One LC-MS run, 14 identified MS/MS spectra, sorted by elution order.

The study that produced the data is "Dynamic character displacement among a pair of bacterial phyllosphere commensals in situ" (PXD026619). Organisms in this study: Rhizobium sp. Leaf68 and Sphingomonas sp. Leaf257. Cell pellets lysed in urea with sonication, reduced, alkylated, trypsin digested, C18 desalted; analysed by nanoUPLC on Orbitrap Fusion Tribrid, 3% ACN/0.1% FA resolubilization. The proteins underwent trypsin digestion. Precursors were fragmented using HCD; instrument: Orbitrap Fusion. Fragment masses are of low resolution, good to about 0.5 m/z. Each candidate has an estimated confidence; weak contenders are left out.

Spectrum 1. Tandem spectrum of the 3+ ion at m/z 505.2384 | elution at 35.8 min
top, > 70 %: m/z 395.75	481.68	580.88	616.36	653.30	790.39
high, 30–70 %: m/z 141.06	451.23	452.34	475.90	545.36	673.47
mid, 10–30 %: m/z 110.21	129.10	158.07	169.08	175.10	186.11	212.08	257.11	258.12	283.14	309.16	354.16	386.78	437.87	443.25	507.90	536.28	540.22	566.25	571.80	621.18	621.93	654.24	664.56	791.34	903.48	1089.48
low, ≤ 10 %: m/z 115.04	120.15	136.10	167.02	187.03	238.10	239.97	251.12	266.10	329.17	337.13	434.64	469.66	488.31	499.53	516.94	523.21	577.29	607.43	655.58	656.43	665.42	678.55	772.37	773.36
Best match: APNAAGEIHSDFER [99%]
Annotation: 110.21 = immonium H, 120.15 = immonium F, 141.06 = a2, 158.07 = y1-NH3, 169.08 = b2, 175.10 = y1, 266.10 = b3-NH3, 283.14 = b3, 337.13 = b4-NH3, 354.16 = b4, 395.75 = y6++, 443.25 = y7-H2O++ or y12-H2O+++, 451.23 = y3, 452.34 = y7++, 481.68 = y13+++, 499.53 = precursor-H2O+++, 507.90 = y8-H2O++, 516.94 = y8++, 523.21 = b11-H2O++, 536.28 = y9-H2O++, 545.36 = y9++, 566.25 = y4, 571.80 = y10-H2O++, 580.88 = y10++, 607.43 = y11-H2O++, 616.36 = y11++, 653.30 = y5, 654.24 = y5 isotope, 673.47 = y12++, 772.37 = y6-H2O, 790.39 = y6, 791.34 = y6 isotope, 903.48 = y7, 1089.48 = y9

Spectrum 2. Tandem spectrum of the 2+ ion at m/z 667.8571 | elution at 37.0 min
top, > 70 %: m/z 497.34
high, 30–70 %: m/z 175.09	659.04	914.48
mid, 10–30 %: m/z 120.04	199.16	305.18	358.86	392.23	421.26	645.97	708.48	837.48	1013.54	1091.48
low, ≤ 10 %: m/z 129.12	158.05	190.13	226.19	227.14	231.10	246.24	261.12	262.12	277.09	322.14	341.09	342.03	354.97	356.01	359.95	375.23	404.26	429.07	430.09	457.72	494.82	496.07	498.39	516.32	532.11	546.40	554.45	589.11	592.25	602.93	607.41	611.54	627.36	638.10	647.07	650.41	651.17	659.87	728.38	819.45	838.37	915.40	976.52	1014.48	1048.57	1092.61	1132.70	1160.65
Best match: IIDRETGEVFR [99%]
Annotation: 120.04 = immonium F, 158.05 = y1-NH3, 175.09 = y1, 199.16 = a2, 227.14 = b2, 305.18 = y2-NH3, 322.14 = y2, 342.03 = b3, 404.26 = y3-NH3, 421.26 = y3, 497.34 = y8++, 607.41 = y5, 627.36 = b5, 659.04 = precursor-H2O++, 708.48 = y6, 728.38 = b6, 819.45 = y7-H2O, 837.48 = y7, 838.37 = y7 isotope, 914.48 = b8, 915.40 = b8 isotope, 976.52 = y8-NH3, 1013.54 = b9, 1014.48 = b9 isotope, 1091.48 = y9-NH3, 1092.61 = y9-NH3 isotope, 1160.65 = b10

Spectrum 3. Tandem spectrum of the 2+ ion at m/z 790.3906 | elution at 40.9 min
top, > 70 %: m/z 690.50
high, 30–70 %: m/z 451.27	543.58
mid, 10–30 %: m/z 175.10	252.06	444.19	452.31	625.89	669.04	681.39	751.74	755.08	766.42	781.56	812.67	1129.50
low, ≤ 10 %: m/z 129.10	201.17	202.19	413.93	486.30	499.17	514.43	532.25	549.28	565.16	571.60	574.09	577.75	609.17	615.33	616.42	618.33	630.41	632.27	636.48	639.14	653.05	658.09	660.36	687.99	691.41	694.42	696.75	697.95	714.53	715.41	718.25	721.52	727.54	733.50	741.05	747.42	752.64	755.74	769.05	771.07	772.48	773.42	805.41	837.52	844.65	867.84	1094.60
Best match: AEEREQALSDIYR [99%]
Annotation: 175.10 = y1, 201.17 = b2, 451.27 = y3, 452.31 = y3 isotope, 486.30 = b4, 549.28 = y4-NH3, 565.16 = b10++, 615.33 = b5, 625.89 = y10++, 681.39 = y11-H2O++, 690.50 = y11++, 755.08 = y12++, 766.42 = y6, 781.56 = precursor-H2O++, 837.52 = y7, 1094.60 = y9, 1129.50 = b10

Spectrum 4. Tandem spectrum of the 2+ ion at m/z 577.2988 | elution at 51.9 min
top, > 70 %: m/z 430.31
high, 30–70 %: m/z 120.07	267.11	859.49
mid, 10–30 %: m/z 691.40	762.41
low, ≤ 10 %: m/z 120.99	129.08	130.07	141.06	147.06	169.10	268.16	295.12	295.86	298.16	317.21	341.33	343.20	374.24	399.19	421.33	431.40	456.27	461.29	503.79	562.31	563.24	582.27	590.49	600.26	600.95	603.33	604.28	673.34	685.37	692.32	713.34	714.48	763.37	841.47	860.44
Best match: FFPAETSGGLK [99%]
Annotation: 129.08 = y1-H2O, 147.06 = y1, 267.11 = a2, 295.12 = b2, 317.21 = y3, 421.33 = y9-H2O++, 430.31 = y9++, 461.29 = y5, 503.79 = y10++, 562.31 = y6, 563.24 = y6 isotope, 673.34 = y7-H2O, 691.40 = y7, 692.32 = y7 isotope, 762.41 = y8, 841.47 = y9-H2O, 859.49 = y9, 860.44 = y9 isotope

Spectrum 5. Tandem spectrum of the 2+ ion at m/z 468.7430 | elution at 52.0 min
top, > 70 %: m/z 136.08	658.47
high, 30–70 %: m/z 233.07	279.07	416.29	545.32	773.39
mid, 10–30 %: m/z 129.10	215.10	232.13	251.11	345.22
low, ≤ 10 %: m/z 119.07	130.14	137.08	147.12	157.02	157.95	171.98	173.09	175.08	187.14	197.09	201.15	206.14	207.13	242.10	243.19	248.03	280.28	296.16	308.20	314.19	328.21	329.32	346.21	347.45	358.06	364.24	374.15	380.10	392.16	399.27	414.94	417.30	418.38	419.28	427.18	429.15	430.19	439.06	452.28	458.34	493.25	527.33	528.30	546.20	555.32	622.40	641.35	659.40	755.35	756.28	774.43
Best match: YDLEALGR [99%]
Annotation: 175.08 = y1, 215.10 = y2-NH3, 232.13 = y2, 251.11 = a2, 279.07 = b2, 328.21 = y3-NH3, 345.22 = y3, 364.24 = a3, 374.15 = b3-H2O, 392.16 = b3, 399.27 = y4-NH3, 416.29 = y4, 417.30 = y4 isotope, 493.25 = a4, 527.33 = y5-H2O, 545.32 = y5, 546.20 = y5 isotope, 641.35 = y6-NH3, 658.47 = y6, 659.40 = y6 isotope, 773.39 = y7, 774.43 = y7 isotope

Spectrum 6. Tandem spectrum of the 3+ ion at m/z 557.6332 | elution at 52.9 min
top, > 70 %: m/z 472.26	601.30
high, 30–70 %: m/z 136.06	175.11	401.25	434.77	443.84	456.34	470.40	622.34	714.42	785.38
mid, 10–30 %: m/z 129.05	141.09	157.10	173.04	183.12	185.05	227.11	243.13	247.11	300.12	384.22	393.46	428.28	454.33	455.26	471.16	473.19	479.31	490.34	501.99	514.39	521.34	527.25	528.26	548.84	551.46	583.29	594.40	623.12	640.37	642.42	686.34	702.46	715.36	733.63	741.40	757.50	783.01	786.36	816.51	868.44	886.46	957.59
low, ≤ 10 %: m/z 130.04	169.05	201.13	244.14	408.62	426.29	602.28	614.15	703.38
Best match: SRPLPAYTALEAPER [99%]
Annotation: 136.06 = immonium Y, 157.10 = y1-H2O, 175.11 = y1, 201.13 = y3++, 227.11 = b2-NH3, 393.46 = b7++ or y7++, 401.25 = y3, 426.29 = a4, 434.77 = b8-H2O++ or y8-H2O++, 443.84 = y8++ or b8++, 454.33 = b4 or y4-H2O, 470.40 = b9-H2O++, 472.26 = y4, 473.19 = y4 isotope, 479.31 = b9++, 583.29 = y5-H2O, 594.40 = a6, 601.30 = y5, 602.28 = y5 isotope, 622.34 = b6, 714.42 = y6, 715.36 = y6 isotope, 785.38 = y7 or b7, 868.44 = b8-H2O or y8-H2O, 886.46 = y8 or b8, 957.59 = b9

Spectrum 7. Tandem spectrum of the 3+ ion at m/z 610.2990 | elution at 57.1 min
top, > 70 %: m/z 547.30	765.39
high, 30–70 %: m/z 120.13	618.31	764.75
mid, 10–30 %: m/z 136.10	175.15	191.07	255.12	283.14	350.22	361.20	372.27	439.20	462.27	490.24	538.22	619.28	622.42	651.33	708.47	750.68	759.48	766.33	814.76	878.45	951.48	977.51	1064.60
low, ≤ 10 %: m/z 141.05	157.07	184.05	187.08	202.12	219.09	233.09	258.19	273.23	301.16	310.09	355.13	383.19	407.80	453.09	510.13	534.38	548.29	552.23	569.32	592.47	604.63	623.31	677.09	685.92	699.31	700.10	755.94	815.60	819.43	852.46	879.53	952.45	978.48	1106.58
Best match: GGSVIGDHEVIFAGEGER [99%]
Annotation: 120.13 = immonium F, 157.07 = y1-H2O, 175.15 = y1, 184.05 = b3-H2O, 202.12 = b3, 273.23 = a4, 283.14 = b4-H2O, 301.16 = b4, 361.20 = y3, 383.19 = y7++, 490.24 = y4, 547.30 = y5, 548.29 = y5 isotope, 618.31 = y6, 619.28 = y6 isotope, 622.42 = y11++, 699.31 = y13-H2O++, 708.47 = y13++, 755.94 = y14-H2O++, 764.75 = y14++, 765.39 = y7, 766.33 = y7 isotope, 814.76 = y15++, 852.46 = b9, 878.45 = y8, 879.53 = y8 isotope, 951.48 = b10, 952.45 = b10 isotope, 977.51 = y9, 978.48 = y9 isotope, 1064.60 = b11, 1106.58 = y10

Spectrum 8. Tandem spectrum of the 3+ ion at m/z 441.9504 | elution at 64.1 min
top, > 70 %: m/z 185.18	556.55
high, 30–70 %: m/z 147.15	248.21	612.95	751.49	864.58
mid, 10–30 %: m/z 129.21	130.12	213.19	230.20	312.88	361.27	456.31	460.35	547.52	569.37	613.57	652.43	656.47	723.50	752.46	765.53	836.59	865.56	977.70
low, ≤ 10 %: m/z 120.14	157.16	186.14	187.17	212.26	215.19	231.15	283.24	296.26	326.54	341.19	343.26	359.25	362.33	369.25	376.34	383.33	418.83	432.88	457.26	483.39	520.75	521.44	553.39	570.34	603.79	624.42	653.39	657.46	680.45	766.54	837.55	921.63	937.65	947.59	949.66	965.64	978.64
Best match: VLALRDPVVLTK [99%]
Annotation: 129.21 = y1-H2O, 147.15 = y1, 185.18 = a2, 213.19 = b2, 230.20 = y2-H2O, 248.21 = y2, 343.26 = y3-H2O, 361.27 = y3, 383.33 = b7++, 432.88 = b8++, 460.35 = y4, 520.75 = y9++, 547.52 = y10-H2O++, 553.39 = b5, 556.55 = y10++, 612.95 = y11++, 656.47 = y6, 657.46 = y6 isotope, 765.53 = b7, 766.54 = b7 isotope, 864.58 = b8, 865.56 = b8 isotope

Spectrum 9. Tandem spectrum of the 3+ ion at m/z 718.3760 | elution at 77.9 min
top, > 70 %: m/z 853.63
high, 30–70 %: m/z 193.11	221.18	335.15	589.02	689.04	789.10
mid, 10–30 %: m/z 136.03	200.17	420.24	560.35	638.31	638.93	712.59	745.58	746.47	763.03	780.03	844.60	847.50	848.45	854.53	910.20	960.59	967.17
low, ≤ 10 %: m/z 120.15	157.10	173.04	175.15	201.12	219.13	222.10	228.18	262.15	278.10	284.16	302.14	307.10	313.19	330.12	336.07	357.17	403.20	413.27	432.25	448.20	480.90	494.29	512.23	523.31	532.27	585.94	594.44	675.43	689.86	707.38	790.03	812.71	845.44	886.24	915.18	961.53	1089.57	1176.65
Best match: GYNIESLTVSEITADKAVSR [99%]
Annotation: 136.03 = immonium Y, 157.10 = y1-H2O, 175.15 = y1, 193.11 = a2, 221.18 = b2, 262.15 = y2, 307.10 = a3, 335.15 = b3, 420.24 = a4 or y12-H2O+++, 432.25 = y4, 448.20 = b4, 480.90 = y9++, 560.35 = y5, 589.02 = y11++, 638.31 = y12++, 675.43 = y6, 689.04 = y13++, 712.59 = precursor-H2O+++, 745.58 = y14++, 746.47 = y7, 780.03 = y15-H2O++, 789.10 = y15++, 844.60 = y16-H2O++, 847.50 = y8, 848.45 = y8 isotope, 853.63 = y16++, 910.20 = y17++, 960.59 = y9, 961.53 = y9 isotope, 967.17 = y18++, 1089.57 = y10, 1176.65 = y11

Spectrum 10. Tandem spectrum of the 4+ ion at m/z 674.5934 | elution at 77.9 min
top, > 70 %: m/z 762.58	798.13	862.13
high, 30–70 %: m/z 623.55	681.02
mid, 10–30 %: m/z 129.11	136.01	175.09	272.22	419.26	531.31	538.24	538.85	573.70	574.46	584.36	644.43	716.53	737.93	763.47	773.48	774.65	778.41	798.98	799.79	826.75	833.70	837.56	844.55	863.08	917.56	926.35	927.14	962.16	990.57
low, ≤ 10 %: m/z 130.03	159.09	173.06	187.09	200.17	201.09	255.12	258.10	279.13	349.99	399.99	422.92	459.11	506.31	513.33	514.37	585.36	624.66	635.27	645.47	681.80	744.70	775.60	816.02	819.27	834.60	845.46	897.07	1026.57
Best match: KMASLLEAEGAAYDVAGYRDAPAGLR [99%]
Annotation: 136.01 = immonium Y, 173.06 = y3++, 175.09 = y1, 422.92 = b8++, 513.33 = y5, 531.31 = b5, 584.36 = y6, 585.36 = y6 isotope, 623.55 = y12++, 644.43 = b6, 645.47 = b6 isotope, 681.02 = y13++, 762.58 = y14++, 773.48 = b7, 798.13 = y15++, 833.70 = y16++, 837.56 = y8-H2O, 844.55 = b8, 845.46 = b8 isotope, 862.13 = y17++, 917.56 = y18-H2O++, 926.35 = y18++, 962.16 = y19++, 1026.57 = y20++

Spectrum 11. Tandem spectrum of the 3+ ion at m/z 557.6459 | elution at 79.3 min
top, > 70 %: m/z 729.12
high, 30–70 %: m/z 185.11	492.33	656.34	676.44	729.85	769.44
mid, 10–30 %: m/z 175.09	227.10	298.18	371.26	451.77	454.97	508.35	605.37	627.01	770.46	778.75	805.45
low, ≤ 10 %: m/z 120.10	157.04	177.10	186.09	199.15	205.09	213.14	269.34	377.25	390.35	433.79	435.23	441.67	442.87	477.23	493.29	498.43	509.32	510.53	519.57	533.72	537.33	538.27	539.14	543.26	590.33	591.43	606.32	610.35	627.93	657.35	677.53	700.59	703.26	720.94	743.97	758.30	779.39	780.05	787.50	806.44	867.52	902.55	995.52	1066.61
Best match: LAAREDLPEAIGFIR [99%]
Annotation: 120.10 = immonium F, 157.04 = a2 or y1-H2O, 175.09 = y1, 185.11 = b2, 433.79 = b8++, 435.23 = y3, 442.87 = y8-H2O++, 451.77 = y8++, 492.33 = y4, 493.29 = y4 isotope, 498.43 = b9++, 508.35 = y9++, 533.72 = b10++, 590.33 = b11++, 605.37 = y5, 606.32 = y5 isotope, 656.34 = b6, 657.35 = b6 isotope, 676.44 = y6, 677.53 = y6 isotope, 743.97 = y13++, 769.44 = b7, 770.46 = b7 isotope, 779.39 = y14++, 787.50 = y7-H2O, 805.45 = y7, 806.44 = y7 isotope, 902.55 = y8, 995.52 = b9, 1066.61 = b10

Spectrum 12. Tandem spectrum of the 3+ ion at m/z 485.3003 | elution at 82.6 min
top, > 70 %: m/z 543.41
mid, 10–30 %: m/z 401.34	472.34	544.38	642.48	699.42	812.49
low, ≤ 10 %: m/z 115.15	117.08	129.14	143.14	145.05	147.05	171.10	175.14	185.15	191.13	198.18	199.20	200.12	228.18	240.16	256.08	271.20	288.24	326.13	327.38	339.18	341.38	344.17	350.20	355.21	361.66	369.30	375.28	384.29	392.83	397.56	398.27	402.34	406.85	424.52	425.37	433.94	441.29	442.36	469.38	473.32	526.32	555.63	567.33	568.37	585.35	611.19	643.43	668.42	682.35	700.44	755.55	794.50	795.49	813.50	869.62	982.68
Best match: GSAQKLNLVAALIR [99%]
Annotation: 117.08 = a2, 145.05 = b2, 175.14 = y1, 198.18 = b3-H2O, 271.20 = y2-NH3, 288.24 = y2, 344.17 = b4, 384.29 = y3-NH3, 401.34 = y3, 402.34 = y3 isotope, 406.85 = b8++, 472.34 = y4, 473.32 = y4 isotope, 543.41 = y5, 544.38 = y5 isotope, 567.33 = b6-H2O, 585.35 = b6, 642.48 = y6, 643.43 = y6 isotope, 682.35 = b7-NH3, 699.42 = b7, 700.44 = b7 isotope, 755.55 = y7, 794.50 = b8-H2O, 795.49 = b8-NH3, 812.49 = b8, 813.50 = b8 isotope, 869.62 = y8

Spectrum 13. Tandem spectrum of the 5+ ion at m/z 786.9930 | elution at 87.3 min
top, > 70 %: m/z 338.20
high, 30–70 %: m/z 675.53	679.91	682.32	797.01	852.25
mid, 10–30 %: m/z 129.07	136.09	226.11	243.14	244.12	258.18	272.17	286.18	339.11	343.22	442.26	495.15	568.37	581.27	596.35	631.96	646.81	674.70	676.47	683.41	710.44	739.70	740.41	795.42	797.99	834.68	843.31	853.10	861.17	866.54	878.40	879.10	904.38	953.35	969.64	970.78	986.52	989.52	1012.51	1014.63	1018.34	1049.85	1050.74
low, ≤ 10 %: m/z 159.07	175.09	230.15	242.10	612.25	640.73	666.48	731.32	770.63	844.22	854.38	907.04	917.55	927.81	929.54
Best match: WVTKPMDQLGLDGKDAVTAAIQNESATTGHLTGADYR [99%]
Annotation: 136.09 = immonium Y, 159.07 = immonium W, 175.09 = y1, 258.18 = a2 or b4++, 286.18 = b2, 338.20 = y2, 581.27 = y5, 596.35 = y11++, 631.96 = y12++, 675.53 = y13++, 682.32 = y6, 683.41 = y6 isotope, 795.42 = y7, 797.01 = y15++, 917.55 = y17++, 986.52 = b8, 989.52 = y9, 1049.85 = b20++

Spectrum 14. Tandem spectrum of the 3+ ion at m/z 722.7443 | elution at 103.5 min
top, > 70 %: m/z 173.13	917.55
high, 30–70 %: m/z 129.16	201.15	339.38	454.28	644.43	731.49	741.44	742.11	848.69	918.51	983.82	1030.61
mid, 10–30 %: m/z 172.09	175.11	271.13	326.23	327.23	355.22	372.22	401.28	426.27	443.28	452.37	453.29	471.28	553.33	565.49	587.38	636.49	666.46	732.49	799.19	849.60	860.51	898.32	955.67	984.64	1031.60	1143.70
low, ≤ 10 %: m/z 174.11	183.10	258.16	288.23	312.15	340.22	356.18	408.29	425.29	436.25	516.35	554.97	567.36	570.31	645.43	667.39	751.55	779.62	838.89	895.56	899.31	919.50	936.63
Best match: SLGNVVDPLKIIGESGADILR [99%]
Annotation: 173.13 = a2, 175.11 = y1, 183.10 = b2-H2O, 201.15 = b2, 258.16 = b3, 271.13 = y2-NH3, 288.23 = y2, 355.22 = b4-NH3, 372.22 = b4, 401.28 = y3, 443.28 = a5, 454.28 = b5-NH3, 471.28 = b5, 516.35 = y4, 553.33 = b6-NH3, 587.38 = y5, 636.49 = y12++, 644.43 = y6, 645.43 = y6 isotope, 731.49 = y7, 732.49 = y7 isotope, 741.44 = y14++, 799.19 = y15++, 848.69 = y16++, 860.51 = y8, 895.56 = b9, 898.32 = y17++, 917.55 = y9, 918.51 = y9 isotope, 983.82 = y19++, 1030.61 = y10, 1031.60 = y10 isotope, 1143.70 = y11